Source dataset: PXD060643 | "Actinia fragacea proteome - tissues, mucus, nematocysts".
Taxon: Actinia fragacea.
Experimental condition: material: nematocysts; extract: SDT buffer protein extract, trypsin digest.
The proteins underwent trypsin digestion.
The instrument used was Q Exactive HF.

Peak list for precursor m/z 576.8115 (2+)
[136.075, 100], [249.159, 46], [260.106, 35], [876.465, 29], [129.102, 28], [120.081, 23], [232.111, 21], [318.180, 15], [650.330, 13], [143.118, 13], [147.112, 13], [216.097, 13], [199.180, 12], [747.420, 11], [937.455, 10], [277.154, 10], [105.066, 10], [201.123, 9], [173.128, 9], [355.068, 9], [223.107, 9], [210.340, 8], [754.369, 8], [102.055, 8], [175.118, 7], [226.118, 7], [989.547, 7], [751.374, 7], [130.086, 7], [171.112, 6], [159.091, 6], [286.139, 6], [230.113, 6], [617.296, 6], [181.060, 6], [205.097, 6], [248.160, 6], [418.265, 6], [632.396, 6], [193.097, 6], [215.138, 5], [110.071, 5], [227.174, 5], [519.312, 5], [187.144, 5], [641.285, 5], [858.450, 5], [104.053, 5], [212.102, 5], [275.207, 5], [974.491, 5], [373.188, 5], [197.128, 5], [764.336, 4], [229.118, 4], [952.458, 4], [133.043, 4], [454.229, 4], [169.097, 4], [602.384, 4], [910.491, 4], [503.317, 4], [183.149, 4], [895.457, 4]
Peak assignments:
- imm E, 102.055
- y1-H2O+, 129.102
- y1-NH3+, 130.086
- imm Y, 136.075
- y1+, 147.112
- y2+, 248.160
- a2+, 249.159
- b2+, 277.154
- y4+, 418.265
- y5+, 519.312
- y6+, 632.396
- y7+, 747.420
- y8-H2O+, 858.450
- y8+, 876.465
- y9+, 989.547
Sequences that fit:
1. YLEDLTGLTK - secure
PTMs: none
Chemical formula: C52H85N11O18
Error: +0.9 ppm
Backbone bonds with an ion: 8 of 9
Measured neutral mass: 1151.608 Da
Order not fixed by the main ion series: G7-L8